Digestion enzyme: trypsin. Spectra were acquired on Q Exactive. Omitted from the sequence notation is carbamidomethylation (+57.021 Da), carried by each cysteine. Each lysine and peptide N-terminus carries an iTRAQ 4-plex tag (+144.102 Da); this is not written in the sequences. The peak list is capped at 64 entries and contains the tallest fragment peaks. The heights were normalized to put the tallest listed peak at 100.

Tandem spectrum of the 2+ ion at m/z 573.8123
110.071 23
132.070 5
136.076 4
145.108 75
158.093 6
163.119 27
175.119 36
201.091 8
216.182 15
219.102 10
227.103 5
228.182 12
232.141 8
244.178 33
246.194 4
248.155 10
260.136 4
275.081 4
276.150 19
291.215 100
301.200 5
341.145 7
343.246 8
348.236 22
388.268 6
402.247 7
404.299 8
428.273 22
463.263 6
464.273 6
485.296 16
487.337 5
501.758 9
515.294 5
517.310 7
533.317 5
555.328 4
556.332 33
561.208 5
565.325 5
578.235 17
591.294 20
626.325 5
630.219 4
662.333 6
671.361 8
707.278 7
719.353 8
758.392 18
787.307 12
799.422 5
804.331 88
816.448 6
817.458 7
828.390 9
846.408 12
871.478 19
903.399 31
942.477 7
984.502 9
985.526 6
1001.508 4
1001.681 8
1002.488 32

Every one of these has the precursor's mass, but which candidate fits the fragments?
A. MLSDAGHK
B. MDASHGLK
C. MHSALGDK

A, which is MLSDAGHK.

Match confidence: secure, 99%
Marked peaks:
110.071 → Imm-H
145.108 → intact tag
248.155 → a1
276.150 → b1
291.215 → y1
428.273 → y2
485.296 → y3
556.332 → y4
591.294 → b4
662.333 → b5
671.361 → y5
719.353 → b6
758.392 → y6
871.478 → y7